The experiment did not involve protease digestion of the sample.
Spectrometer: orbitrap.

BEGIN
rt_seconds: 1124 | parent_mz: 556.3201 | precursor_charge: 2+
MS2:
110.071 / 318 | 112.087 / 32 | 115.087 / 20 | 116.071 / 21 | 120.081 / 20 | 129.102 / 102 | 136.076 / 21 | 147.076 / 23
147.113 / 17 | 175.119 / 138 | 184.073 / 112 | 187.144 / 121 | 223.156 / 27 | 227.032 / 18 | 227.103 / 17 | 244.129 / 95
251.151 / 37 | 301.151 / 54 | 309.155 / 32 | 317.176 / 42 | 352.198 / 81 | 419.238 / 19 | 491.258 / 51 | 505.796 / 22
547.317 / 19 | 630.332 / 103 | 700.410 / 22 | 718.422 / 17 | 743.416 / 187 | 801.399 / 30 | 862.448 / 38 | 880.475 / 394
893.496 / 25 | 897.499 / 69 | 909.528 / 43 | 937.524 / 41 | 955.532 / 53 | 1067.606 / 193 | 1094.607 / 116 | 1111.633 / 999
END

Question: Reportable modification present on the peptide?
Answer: No reportable modification.

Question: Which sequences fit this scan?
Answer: TLHLRSTQR (99%)

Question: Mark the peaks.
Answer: imm H at 110.071; imm R-NH3 at 112.087; y1 at 175.119; a2 at 187.144; int(LH-CO) at 223.156; int(LH) at 251.151; b3 at 352.198; y4 at 491.258; y8²⁺ at 505.796; p-H2O²⁺ at 547.317; y5-NH3 at 630.332; y6-NH3 at 743.416; y7-NH3 at 880.475; y7 at 897.499; a8 at 909.528; b8 at 937.524; p at 1111.633

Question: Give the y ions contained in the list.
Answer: y1, y4, y7 and y8.

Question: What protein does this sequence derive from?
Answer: Protein flightless-1 homolog (FLII, Q13045), residues 202 to 210.

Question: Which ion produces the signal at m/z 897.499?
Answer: m/z 897.499, ion y7, the last 7 residues (HLRSTQR), charge 1+.

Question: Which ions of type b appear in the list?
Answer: b3 and b8.